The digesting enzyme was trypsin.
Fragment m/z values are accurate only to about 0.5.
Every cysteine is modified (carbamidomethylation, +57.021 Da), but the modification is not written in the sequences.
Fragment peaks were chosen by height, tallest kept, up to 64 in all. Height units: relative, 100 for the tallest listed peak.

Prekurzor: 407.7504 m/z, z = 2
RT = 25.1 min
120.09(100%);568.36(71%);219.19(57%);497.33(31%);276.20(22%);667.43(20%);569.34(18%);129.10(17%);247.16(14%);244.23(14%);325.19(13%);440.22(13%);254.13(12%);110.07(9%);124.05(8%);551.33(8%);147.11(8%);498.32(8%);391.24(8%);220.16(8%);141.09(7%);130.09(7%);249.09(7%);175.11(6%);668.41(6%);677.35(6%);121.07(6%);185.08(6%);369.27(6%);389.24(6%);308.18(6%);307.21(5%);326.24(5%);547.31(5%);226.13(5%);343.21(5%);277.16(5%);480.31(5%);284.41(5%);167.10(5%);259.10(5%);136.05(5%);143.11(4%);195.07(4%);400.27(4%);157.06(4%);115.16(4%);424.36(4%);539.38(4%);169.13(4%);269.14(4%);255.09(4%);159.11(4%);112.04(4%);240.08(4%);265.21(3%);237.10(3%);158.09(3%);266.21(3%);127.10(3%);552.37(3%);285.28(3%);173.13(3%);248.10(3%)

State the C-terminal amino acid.
R, that is, arginine.

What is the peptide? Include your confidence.
1) FVKAPPR	very strong, 98%

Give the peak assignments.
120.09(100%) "n/a";568.36(71%) "y5";219.19(57%) "a2";497.33(31%) "n/a";276.20(22%) "n/a";667.43(20%) "y6";569.34(18%) "y5+i";129.10(17%) "n/a";247.16(14%) "b2";244.23(14%) "n/a";325.19(13%) "n/a";440.22(13%) "y4";254.13(12%) "y2-18";110.07(9%) "n/a";124.05(8%) "n/a";551.33(8%) "y5-17";147.11(8%) "n/a";498.32(8%) "n/a";391.24(8%) "n/a";220.16(8%) "n/a";141.09(7%) "n/a";130.09(7%) "n/a";249.09(7%) "n/a";175.11(6%) "y1";668.41(6%) "y6+i";677.35(6%) "n/a";121.07(6%) "n/a";185.08(6%) "n/a";369.27(6%) "y3";389.24(6%) "n/a";308.18(6%) "n/a";307.21(5%) "n/a";326.24(5%) "n/a";547.31(5%) "n/a";226.13(5%) "n/a";343.21(5%) "n/a";277.16(5%) "n/a";480.31(5%) "n/a";284.41(5%) "n/a";167.10(5%) "n/a";259.10(5%) "n/a";136.05(5%) "n/a";143.11(4%) "n/a";195.07(4%) "n/a";400.27(4%) "n/a";157.06(4%) "y1-18";115.16(4%) "n/a";424.36(4%) "n/a";539.38(4%) "n/a";169.13(4%) "n/a";269.14(4%) "n/a";255.09(4%) "n/a";159.11(4%) "n/a";112.04(4%) "n/a";240.08(4%) "n/a";265.21(3%) "n/a";237.10(3%) "n/a";158.09(3%) "n/a";266.21(3%) "n/a";127.10(3%) "n/a";552.37(3%) "y5-17+i";285.28(3%) "n/a";173.13(3%) "n/a";248.10(3%) "n/a"

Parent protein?
Dolichyl-diphosphooligosaccharide--protein glycosyltransferase subunit TUSC3 (Tusc3, Q8BTV1), residues 76 to 82.

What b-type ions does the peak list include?
b2.